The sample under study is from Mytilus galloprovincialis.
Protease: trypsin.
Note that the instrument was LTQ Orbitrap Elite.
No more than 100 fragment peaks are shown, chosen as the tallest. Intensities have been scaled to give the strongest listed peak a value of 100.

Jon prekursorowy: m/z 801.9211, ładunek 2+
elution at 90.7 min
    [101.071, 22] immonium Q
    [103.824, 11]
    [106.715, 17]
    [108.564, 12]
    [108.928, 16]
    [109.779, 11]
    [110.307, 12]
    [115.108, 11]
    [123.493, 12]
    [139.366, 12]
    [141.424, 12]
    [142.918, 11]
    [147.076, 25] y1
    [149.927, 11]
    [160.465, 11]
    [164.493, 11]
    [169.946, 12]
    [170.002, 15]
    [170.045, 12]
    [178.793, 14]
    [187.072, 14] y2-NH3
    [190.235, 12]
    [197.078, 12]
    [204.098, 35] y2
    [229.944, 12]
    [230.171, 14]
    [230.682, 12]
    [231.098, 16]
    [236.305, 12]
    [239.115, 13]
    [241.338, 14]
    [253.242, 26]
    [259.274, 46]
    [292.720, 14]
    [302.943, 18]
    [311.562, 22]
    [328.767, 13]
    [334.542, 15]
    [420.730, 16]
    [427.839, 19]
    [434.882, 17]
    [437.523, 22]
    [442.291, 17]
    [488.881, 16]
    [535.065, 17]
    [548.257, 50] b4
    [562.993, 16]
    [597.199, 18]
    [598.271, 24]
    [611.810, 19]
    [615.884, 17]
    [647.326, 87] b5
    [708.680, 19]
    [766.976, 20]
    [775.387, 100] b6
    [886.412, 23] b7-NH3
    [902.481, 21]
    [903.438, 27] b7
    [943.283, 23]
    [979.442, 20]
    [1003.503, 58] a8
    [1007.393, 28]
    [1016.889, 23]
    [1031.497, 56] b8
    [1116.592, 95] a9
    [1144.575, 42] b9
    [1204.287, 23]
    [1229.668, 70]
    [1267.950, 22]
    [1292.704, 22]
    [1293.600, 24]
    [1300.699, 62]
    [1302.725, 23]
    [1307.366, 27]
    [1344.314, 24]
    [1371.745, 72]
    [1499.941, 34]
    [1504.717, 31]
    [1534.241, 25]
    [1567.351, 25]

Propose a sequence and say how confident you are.
RNNYVQQQLLAAGQ
ID confidence: 99%
Alternative assignments: nothing close

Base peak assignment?
It is b6 at m/z 775.387: the first 6 residues (RNNYVQ), charge 1+.

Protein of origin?
Uncharacterized protein (MGAL_10B009236, A0A8B6CCQ9), residues 106 to 119.